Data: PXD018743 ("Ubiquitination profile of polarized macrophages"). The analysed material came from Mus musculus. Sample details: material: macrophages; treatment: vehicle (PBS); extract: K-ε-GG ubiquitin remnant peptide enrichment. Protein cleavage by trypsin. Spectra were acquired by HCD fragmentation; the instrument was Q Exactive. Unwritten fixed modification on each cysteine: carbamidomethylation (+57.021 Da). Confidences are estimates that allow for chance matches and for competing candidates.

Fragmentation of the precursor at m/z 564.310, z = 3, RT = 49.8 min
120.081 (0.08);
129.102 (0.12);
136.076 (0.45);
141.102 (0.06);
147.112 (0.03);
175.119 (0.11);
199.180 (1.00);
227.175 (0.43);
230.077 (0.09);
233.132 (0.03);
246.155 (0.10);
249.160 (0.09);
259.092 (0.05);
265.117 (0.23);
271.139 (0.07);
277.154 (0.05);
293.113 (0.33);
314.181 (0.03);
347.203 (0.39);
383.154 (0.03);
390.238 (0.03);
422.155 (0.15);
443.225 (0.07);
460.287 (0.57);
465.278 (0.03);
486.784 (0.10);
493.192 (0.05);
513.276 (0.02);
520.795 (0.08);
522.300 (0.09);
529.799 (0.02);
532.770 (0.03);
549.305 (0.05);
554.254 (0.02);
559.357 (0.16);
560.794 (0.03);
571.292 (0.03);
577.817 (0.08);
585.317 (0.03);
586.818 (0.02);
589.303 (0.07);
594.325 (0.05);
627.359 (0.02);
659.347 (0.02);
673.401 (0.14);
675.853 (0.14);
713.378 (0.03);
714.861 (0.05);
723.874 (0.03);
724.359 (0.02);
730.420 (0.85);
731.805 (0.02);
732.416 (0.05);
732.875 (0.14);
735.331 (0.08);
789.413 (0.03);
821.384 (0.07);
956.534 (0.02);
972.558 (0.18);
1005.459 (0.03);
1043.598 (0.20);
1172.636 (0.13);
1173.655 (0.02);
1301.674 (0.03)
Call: LLYEEAK(+114.04)GNVLTAR, probability 0.99
Elemental formula: C74H123N21O24
Share of listed intensity explained: 82%
Bond coverage: 13 of 13
Protein: FERM domain-containing protein 8 (Frmd8, Q3UFK8)
Taxon: Mus musculus
Annotated peaks:
199.180 → a2
730.420 → y7
460.287 → y4
136.076 → imm. Y
227.175 → b2
347.203 → y3
293.113 → YE internal
265.117 → YE-CO internal
1043.598 → y9
972.558 → y8
559.357 → y5
422.155 → YEE internal
732.875 → y12++
673.401 → y6
1172.636 → y10
175.119 → y1
246.155 → y2
486.784 → y8++
249.160 → LY-CO internal
522.300 → y9++
577.817 → y10-H2O++
271.139 → GNV internal
443.225 → EAK(+114.04) internal
493.192 → YEEA internal
277.154 → LY internal
259.092 → EE internal
1301.674 → y11
789.413 → y13++
390.238 → b3
723.874 → y12-H2O++
314.181 → AK(+114.04) internal
724.359 → y12-NH3++
513.276 → K(+114.04)GNV internal
586.818 → y10++